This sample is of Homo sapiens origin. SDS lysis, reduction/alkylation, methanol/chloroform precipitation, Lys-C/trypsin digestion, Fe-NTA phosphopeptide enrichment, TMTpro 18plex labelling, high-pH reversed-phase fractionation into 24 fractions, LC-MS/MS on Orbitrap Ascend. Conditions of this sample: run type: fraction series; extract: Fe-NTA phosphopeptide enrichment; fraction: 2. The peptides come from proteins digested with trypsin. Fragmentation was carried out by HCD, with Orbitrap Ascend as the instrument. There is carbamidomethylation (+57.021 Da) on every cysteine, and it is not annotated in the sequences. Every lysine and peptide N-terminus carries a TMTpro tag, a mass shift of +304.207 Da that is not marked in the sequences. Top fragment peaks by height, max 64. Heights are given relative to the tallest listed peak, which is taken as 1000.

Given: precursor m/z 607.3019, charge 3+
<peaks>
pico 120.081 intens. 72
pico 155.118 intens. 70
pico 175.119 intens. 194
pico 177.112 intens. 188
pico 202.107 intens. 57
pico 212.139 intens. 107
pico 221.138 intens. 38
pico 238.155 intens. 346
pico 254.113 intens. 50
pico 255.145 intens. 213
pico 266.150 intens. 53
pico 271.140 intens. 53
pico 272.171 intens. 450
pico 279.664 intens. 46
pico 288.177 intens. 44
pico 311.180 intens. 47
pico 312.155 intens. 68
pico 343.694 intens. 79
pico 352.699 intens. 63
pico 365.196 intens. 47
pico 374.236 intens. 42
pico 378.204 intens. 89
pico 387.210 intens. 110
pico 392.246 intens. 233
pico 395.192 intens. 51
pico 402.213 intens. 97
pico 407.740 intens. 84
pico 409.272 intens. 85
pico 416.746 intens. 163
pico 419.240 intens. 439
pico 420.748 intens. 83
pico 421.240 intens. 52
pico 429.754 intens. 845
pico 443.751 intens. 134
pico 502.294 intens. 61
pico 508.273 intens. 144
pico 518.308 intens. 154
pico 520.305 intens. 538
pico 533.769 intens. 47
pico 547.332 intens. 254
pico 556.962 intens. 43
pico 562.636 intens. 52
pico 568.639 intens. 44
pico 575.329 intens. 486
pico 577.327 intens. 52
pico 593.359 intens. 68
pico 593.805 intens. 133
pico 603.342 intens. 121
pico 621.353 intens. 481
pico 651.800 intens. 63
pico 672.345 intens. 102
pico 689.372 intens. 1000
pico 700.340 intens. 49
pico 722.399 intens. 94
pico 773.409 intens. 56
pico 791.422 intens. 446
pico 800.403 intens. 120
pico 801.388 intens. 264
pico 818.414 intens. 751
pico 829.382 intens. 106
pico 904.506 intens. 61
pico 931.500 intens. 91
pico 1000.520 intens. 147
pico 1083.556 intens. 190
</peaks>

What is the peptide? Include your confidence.
SQTTS(+79.97)LENGVFPR
Certainty: fairly confident, 95%

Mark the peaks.
120.08 [Imm-F], 175.12 [y1+], 255.15 [y2-NH3+], 271.14 [internal-NGV], 272.17 [y2+], 392.25 [b1+], 402.21 [y3-NH3+], 419.24 [y3+], 502.29 [b2-H2O+], 518.31 [y4+], 520.31 [b2+], 575.33 [y5+], 593.36 [a3+], 603.34 [b3-H2O+], 621.35 [b3+], 672.35 [y6-NH3+], 689.37 [y6+], 722.40 [b4+], 791.42 [b5-H3PO4+], 800.40 [y7-H2O+], 801.39 [y7-NH3+], 818.41 [y7+], 904.51 [b6-H3PO4+], 931.50 [y8+], 1000.52 [y9-H3PO4+]

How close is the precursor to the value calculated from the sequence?
theoretical_mz=607.3019; error=0.0 ppm.

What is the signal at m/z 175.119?
The peak at m/z 175.119 is the ion y1+, which here means the last residue (R), charge 1+.

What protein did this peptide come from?
Folliculin-interacting protein 1 (FNIP1, Q8TF40), residues 292 to 304.